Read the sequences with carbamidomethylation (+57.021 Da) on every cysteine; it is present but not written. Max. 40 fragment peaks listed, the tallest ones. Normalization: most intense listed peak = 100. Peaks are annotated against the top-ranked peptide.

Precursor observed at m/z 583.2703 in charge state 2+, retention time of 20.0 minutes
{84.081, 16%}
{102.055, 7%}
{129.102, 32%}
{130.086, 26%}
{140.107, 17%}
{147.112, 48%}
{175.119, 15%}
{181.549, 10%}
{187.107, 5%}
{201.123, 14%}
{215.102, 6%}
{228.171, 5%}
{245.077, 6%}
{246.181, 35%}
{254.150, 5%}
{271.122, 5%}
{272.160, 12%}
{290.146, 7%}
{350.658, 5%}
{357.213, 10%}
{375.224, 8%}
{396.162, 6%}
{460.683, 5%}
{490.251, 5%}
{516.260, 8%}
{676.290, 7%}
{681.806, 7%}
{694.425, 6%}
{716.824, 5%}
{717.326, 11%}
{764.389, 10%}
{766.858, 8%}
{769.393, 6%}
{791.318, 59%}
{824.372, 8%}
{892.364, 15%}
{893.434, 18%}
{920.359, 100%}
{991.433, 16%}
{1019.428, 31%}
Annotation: y1 = 147.112 | y2 = 246.181 | y3 = 375.224 | y4 = 490.251 | b4 = 516.260 | b5 = 676.290 | b6 = 791.318 | b6++ = 396.162 | b7 = 920.359 | b7++ = 460.683 | b8 = 1019.428 | y1-H2O = 129.102 | y1-NH3 = 130.086 | y2-H2O = 228.171 | y3-H2O = 357.213 | b2-NH3 = 271.122 | a7 = 892.364 | a8 = 991.433 | int(DE) = 245.077 | immonium K-NH3 = 84.081 | immonium E = 102.055
Sequence: MREVCDEVK (99%)
Molecular formula: C46H80N14O17S2 | Calculated monoisotopic mass: 1164.5267 Da | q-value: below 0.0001 | Protein's organism: Homo sapiens

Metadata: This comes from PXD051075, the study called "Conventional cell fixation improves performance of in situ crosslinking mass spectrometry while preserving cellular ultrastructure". The study's record names Escherichia coli and Homo sapiens. Sample details: strain: A549; material: cells; treatment: 4% formaldehyde fixation; dose: 1 mM labeling reagent; time: 30 min labeling; medium: Ham's F-12K with 10% FBS. enzyme=trypsin. For these measurements the instrument was Orbitrap Eclipse and fragmentation was done by HCD.